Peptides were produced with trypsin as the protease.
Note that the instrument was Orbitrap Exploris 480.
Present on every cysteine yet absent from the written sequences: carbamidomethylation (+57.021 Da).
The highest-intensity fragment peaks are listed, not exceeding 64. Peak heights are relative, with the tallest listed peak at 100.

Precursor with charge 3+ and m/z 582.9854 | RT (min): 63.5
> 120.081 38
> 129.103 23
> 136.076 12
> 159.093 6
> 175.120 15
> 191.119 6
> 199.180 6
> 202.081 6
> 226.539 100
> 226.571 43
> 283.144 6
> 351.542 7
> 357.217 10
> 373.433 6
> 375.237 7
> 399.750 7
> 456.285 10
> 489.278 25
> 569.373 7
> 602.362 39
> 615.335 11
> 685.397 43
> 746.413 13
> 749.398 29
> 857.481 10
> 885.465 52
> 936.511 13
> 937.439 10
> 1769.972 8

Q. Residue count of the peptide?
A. The peptide has 15 residues.

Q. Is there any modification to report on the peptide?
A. Yes, specifically oxidation on M10.

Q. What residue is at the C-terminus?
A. Arginine, written R.

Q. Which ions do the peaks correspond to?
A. y1 +R (175.120) | y3 +SL (375.237) | y4 +N (489.278) | y5 +I (602.362) | y6 +M[+15.9949] (749.398) | b3 +KLD (357.217) | b4 +V (456.285) | b5 +L (569.373) | b8 +SND (885.465) | a8 (857.481)

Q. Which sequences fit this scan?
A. KLDVLSNDIM[+15.9949]INSLR
Confidence in the match: confident

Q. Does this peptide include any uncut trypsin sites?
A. 1 found, after K1.

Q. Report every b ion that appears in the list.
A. b3, b4, b5 and b8.

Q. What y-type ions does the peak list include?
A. y1, y3, y4, y5 and y6.